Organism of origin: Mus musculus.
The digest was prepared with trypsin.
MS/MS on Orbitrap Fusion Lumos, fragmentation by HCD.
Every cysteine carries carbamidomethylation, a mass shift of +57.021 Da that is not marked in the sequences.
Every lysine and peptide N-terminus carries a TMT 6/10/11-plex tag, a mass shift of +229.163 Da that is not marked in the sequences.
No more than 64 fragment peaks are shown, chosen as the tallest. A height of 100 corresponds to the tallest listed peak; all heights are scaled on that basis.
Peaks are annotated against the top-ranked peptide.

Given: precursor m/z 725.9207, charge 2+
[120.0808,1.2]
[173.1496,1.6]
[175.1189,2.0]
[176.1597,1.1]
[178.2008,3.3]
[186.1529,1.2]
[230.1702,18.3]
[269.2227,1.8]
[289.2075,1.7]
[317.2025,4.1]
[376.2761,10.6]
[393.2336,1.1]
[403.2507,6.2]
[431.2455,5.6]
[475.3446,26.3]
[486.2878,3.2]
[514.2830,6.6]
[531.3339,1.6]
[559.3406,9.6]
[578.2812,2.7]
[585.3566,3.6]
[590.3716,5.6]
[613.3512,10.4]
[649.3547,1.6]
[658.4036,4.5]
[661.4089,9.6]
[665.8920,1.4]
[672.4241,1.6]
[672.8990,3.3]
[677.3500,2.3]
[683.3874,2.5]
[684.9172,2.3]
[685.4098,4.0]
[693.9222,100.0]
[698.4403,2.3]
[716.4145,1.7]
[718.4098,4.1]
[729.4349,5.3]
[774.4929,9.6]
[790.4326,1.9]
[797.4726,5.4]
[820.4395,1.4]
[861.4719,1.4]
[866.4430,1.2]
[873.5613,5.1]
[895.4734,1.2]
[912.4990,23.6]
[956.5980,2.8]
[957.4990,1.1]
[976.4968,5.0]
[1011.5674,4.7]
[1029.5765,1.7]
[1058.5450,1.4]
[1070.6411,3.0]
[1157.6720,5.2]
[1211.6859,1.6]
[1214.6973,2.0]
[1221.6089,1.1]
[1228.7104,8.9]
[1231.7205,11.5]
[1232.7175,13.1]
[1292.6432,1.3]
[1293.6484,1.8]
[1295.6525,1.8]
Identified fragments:
- y1 +K, 376.2761
- y2 +V, 475.3446
- y3 +D, 590.3716
- y4 +A, 661.4089
- y5 +I, 774.4929
- y6 +V, 873.5613
- b1 +S, 317.2025
- b2 +N, 431.2455
- b3 +M[+15.9949], 578.2812
- b4 +V, 677.3500
- b5 +I, 790.4326
- b6 +A, 861.4719
- b7 +D, 976.4968
- y7-CH4SO, 956.5980
- y8-CH4SO, 1070.6411
- b3-CH4SO, 514.2830
- b4-CH4SO, 613.3512
- b6-CH4SO, 797.4726
- b7-CH4SO, 912.4990
- b8-CH4SO, 1011.5674
- b8-NH3, 1058.5450
- a1, 289.2075
- a2, 403.2507
- a4, 649.3547
- precursor-CH4SO++, 693.9222
- whole tag, 230.1702
Suggested sequence: SNM[+15.9949]VIADVK, very strong
Calculated monoisotopic mass: 1449.8267 Da
Share of listed intensity explained: 70%
Bond coverage: 8 of 8
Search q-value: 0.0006
Neutral mass: 1449.827 Da
Order not shown by the fragments: none